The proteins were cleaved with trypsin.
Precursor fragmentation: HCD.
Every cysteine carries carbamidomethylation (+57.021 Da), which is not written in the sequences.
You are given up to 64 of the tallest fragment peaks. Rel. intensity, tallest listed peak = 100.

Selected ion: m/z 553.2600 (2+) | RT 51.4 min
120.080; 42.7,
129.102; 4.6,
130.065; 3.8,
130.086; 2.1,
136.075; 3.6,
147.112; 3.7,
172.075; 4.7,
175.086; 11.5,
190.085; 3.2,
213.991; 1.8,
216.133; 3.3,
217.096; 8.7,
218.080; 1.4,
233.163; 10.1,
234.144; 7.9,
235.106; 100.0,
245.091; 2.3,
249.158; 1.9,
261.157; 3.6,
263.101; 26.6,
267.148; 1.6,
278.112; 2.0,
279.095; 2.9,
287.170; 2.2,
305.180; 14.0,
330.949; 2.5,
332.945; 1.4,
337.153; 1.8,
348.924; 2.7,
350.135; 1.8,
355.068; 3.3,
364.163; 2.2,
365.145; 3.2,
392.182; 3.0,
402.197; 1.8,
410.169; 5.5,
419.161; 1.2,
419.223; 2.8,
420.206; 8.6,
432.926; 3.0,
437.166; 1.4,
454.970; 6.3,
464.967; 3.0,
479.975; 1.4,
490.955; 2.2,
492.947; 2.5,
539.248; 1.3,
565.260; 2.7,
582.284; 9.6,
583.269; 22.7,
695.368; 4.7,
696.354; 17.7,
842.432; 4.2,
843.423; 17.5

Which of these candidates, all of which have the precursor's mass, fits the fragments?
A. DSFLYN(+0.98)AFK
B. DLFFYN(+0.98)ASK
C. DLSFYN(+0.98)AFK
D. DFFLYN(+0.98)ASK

Candidate D, DFFLYN(+0.98)ASK.

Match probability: 0.99
Labelled peaks: 120.080: imm. F | 129.102: y1-H2O | 130.086: y1-NH3 | 136.075: imm. Y | 147.112: y1 | 216.133: y2-H2O | 233.163: int FL-CO | 234.144: y2 | 235.106: a2 | 245.091: b2-H2O | 261.157: int FL | 263.101: b2 | 279.095: int YN(+0.98) | 287.170: y3-H2O | 305.180: y3 | 350.135: int YN(+0.98)A | 392.182: int LYN(+0.98) | 402.197: y4-H2O | 410.169: b3 | 420.206: y4 | 437.166: int YN(+0.98)AS | 539.248: int FLYN(+0.98) | 565.260: y5-H2O | 583.269: y5 | 696.354: y6 | 843.423: y7